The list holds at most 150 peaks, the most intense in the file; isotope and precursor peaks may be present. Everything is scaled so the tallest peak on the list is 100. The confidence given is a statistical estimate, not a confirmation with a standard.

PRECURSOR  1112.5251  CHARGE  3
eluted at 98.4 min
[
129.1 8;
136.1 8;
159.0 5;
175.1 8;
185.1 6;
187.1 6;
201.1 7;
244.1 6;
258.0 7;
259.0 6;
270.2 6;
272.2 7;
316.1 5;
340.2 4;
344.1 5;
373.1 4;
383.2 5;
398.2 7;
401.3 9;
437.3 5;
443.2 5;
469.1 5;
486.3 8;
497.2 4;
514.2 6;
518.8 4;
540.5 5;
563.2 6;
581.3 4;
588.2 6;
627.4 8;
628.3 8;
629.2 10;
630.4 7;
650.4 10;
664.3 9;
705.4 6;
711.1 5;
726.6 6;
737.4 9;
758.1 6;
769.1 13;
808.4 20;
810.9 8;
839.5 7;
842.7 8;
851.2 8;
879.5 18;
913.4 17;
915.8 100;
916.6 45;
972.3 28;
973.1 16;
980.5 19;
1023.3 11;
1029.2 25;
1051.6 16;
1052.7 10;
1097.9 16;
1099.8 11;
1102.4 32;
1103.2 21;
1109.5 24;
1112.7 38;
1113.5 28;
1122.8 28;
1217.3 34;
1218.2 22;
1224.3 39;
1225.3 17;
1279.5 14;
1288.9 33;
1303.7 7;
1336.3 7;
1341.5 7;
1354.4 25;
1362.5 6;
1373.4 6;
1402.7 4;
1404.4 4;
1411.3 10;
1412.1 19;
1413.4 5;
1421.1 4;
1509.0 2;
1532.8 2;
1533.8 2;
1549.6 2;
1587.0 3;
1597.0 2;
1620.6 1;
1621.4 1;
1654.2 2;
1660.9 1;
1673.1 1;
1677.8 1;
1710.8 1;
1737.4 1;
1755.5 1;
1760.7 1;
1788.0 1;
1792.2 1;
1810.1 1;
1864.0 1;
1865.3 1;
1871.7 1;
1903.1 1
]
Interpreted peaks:
175.1  y_1 +R
915.8  y_15^2
972.3  y_16^2 +L
1029.2  y_17^2 +L
1102.4  y_18^2 +F
1224.3  y_20^2 +NE
1288.9  y_21^2 +E
1354.4  y_22^2 +M
1412.1  y_23^2 +D
401.3  b_4
514.2  b_5 +L
629.2  b_6 +D
1279.5  b_11
1402.7  y_23-H2O^2
244.1  a_3
486.3  a_5
136.1  Imm-Y
Proposed peptide: AAEELDMENEFLLPPVFGEEYEEQ(deam)PRPR
Probability correct: 60%
Other candidates: AAEELDMENEFLLPPVFGEEYEEQPRPR isolated at M+1 5%
Deamidation and a 13C precursor both add about 1 Da.
Neutral mass: 3334.553 Da

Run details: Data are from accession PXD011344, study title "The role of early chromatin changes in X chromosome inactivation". Source species: Mus musculus. The protein sample was treated with trypsin for digestion. The mass spectrometer used was Orbitrap Fusion, with HCD as the fragmentation method. Fragments were measured at unit resolution, so match them within 0.5 m/z.